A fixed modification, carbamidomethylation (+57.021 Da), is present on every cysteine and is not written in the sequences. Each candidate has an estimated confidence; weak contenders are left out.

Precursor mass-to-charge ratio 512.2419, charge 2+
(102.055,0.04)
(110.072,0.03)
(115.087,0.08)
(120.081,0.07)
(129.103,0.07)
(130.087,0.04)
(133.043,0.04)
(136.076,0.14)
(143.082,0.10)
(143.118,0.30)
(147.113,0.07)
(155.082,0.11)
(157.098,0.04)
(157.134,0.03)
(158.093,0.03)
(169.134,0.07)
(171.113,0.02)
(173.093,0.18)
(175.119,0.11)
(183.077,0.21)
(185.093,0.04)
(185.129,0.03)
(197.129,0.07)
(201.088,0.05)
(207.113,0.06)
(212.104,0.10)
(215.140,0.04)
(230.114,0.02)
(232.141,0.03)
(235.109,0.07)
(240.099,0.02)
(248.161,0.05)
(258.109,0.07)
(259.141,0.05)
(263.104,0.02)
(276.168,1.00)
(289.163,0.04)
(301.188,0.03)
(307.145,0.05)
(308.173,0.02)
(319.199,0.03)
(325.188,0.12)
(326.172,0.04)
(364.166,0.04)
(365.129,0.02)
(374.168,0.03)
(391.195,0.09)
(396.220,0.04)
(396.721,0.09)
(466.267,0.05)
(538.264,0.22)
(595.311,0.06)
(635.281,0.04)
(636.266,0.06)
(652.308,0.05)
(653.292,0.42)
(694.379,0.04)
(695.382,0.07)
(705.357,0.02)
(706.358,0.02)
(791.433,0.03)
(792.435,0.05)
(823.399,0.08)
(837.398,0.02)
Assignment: EAGIN[Deamidated]FDTR - almost certain, 99%
Explained intensity: 60%; Cleavages seen: 7 of 8; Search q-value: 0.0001; From protein: Small ribosomal subunit protein uS13 (rpsM, Q8RE41); Taxon: Fusobacterium nucleatum; Order not shown by the fragments: E1-A2
Fragment matches: 102.055 [a1] | 120.081 [F immonium] | 143.118 [internal GI-CO] | 158.093 [y1-NH3] | 171.113 [internal GI] | 173.093 [a2] | 175.119 [y1] | 183.077 [b2-H2O] | 201.088 [b2] | 230.114 [a3] | 235.109 [internal N[Deamidated]F-CO] | 240.099 [b3-H2O] | 258.109 [b3] | 259.141 [y2-NH3] | 263.104 [internal N[Deamidated]F] | 276.168 [y2] | 374.168 [y3-NH3] | 391.195 [y3] | 538.264 [y4] | 635.281 [y5-H2O] | 636.266 [y5-NH3] | 653.292 [y5] | 823.399 [y7]

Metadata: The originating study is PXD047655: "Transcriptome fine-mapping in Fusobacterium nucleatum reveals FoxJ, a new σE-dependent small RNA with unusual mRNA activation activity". Organism(s): Fusobacterium nucleatum subsp. nucleatum ATCC 23726. The sample: strain: ATCC 23726; material: cells; genome: NZ_CP028109.1. Proteins were digested with trypsin. Acquisition details: instrument Orbitrap Fusion, fragmentation HCD.